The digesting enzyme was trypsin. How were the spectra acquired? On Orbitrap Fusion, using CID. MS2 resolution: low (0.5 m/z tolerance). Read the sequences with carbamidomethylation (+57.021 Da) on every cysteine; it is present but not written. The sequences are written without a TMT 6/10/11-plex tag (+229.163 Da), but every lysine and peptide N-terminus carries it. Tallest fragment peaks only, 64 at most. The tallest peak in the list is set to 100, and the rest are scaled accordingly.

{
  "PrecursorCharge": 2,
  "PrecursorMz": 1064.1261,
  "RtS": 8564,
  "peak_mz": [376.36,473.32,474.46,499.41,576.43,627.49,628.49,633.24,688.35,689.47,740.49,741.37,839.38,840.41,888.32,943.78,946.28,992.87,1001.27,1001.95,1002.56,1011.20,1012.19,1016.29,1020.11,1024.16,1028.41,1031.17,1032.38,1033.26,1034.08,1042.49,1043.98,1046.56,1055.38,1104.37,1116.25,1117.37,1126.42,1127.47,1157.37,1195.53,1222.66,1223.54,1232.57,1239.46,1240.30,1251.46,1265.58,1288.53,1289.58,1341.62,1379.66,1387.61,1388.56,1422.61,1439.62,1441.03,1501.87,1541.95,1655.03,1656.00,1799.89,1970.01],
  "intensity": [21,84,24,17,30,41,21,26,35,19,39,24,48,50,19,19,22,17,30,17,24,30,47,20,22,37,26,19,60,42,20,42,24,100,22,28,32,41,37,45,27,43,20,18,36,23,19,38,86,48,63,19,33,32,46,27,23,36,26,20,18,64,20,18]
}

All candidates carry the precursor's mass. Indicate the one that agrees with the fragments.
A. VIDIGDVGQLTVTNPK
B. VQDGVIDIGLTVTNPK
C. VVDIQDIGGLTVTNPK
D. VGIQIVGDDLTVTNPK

Best fit: D
Matched ions (b and y): 9 for A, 9 for B, 10 for C and 17 for D.

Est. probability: 0.99
Explained peaks: {"376.36": "y1", "473.32": "y2", "474.46": "y2 isotope", "499.41": "b3", "627.49": "b4", "628.49": "b4 isotope", "688.35": "y4", "689.47": "y4 isotope", "740.49": "b5", "741.37": "b5 isotope", "839.38": "b6", "888.32": "y6", "1001.27": "y7", "1055.38": "parent-18(2+)", "1116.25": "y8", "1126.42": "b9", "1222.66": "b10-17", "1223.54": "b10-17 isotope", "1239.46": "b10", "1240.30": "b10 isotope", "1288.53": "y10", "1387.61": "y11", "1422.61": "b12-17", "1439.62": "b12", "1655.03": "b14"}